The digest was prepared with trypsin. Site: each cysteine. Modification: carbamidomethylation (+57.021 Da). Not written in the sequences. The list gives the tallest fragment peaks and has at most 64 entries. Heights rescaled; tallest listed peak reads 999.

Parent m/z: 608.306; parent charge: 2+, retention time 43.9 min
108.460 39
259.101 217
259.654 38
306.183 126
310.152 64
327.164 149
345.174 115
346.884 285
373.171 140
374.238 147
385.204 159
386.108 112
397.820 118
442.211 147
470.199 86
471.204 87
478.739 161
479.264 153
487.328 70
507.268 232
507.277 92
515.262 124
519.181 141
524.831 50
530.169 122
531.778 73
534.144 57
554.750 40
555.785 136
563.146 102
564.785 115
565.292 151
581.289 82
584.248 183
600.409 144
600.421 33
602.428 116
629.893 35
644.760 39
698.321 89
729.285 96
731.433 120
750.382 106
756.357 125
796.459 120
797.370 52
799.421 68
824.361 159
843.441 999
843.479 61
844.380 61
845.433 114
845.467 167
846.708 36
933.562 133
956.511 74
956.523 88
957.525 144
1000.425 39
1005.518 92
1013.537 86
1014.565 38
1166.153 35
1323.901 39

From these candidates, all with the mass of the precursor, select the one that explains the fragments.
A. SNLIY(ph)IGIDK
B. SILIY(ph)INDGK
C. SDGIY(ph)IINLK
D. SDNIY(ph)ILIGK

C, namely SDGIY(ph)IINLK. Matched ions (b and y): 1 for A, 1 for B, 10 for C and 3 for D.

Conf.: 99%
Annotated peaks: 345.174 a(4); 373.171 b(4); 374.238 y(3); 487.328 y(4); 507.277 y(8)++; 555.785 y(9)-H2O++; 564.785 y(9)++; 565.292 y(9)++ 13C; 584.248 int(Y(ph)IIN); 600.409 y(5); 729.285 b(6); 824.361 b(7)-H2O; 843.441 y(6); 956.523 y(7); 1013.537 y(8)